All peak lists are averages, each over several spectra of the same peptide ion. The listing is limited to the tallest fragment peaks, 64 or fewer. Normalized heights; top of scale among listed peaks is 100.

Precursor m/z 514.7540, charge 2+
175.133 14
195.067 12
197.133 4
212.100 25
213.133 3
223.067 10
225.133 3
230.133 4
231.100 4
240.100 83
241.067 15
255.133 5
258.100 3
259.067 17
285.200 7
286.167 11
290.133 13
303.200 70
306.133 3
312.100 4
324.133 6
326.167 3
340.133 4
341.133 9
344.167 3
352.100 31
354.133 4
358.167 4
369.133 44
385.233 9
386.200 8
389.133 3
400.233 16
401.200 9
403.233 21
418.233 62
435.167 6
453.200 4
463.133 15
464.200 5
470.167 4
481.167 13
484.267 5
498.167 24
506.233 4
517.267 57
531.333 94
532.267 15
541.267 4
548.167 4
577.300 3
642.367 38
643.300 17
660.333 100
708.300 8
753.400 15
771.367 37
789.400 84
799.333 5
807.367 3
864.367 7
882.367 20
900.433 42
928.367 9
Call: Q[Gln->pyro-Glu]QEELDRK [99%]
Mods: cyclisation to pyroglutamate on Q1; Molecular formula: C42H69N13O17; Intensity explained: 71%; Order not shown by the fragments: Q1-Q2
Fragment matches:
660.333 y5
531.333 y4
789.400 y6
240.100 b2
303.200 y2
418.233 y3
369.133 b3
900.433 y7-NH3
642.367 y5-H2O
771.367 y6-H2O
352.100 b3-NH3
212.100 a2
498.167 b4
882.367 b7
400.233 y3-H2O
481.167 b4-NH3
223.067 b2-NH3
401.200 y3-NH3
341.133 a3
708.300 b6-H2O
386.200 y6-H2O++
864.367 b7-H2O
285.200 y2-H2O
506.233 prec-NH3++
258.100 int(QE)

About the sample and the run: Sample species: Rattus norvegicus. Precursor fragmentation: CID.